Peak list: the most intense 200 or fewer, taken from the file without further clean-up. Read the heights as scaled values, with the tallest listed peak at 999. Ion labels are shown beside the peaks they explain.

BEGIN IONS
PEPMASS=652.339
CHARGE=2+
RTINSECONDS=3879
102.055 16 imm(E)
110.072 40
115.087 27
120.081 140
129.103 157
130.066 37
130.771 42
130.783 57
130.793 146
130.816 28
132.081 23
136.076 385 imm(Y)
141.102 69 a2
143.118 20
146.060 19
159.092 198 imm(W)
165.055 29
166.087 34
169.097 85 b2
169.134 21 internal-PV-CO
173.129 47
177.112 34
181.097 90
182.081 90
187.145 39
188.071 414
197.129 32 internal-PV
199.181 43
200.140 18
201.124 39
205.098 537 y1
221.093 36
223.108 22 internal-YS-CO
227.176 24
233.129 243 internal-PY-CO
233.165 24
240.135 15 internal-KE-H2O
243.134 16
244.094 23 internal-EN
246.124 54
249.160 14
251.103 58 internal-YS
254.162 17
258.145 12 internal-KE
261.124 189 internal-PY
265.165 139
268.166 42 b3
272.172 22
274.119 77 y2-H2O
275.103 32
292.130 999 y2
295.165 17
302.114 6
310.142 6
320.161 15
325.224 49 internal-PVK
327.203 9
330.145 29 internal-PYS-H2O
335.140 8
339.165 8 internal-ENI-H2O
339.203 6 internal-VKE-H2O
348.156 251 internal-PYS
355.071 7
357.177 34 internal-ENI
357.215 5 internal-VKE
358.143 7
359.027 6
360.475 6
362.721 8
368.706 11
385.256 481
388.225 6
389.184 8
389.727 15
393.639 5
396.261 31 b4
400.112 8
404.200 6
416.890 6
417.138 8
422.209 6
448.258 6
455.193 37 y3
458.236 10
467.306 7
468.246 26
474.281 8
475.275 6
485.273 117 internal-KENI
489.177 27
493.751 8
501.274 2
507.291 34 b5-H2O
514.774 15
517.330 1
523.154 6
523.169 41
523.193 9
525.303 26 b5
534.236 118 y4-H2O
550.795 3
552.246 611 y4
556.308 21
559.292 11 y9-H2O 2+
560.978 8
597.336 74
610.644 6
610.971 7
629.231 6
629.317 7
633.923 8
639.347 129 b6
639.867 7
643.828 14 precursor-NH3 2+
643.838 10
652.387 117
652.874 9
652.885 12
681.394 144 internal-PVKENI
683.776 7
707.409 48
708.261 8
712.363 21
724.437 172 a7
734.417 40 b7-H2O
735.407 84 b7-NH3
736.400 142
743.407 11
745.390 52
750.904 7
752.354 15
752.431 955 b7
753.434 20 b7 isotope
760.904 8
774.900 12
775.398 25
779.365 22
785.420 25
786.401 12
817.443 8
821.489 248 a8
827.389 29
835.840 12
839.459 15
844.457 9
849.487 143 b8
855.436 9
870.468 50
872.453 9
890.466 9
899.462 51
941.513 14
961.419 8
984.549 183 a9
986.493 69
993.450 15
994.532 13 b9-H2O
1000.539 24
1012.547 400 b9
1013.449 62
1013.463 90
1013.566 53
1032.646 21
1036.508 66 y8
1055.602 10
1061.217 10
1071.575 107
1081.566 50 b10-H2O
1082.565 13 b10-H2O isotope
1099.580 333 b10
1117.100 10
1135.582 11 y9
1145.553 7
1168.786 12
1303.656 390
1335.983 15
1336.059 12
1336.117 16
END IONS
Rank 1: APVKENIPYSW
How sure: 99%
Mods: none
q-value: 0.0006
From protein: Rhophilin-2 (RHPN2, Q8IUC4)
Precursor neutral mass: 1302.663 Da
Stretches of unproven order: A1-P2

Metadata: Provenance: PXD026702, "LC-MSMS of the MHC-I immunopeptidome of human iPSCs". The sample comes from Homo sapiens. Recorded for this sample: strain: Fibro-iPSC; material: cells; treatment: interferon gamma; dose: 40 ng/mL; time: 72 hours; extract: MHC class I immunoprecipitation (W6/32). These are peptides measured without any protease digest. The peptides were measured on Q Exactive HF.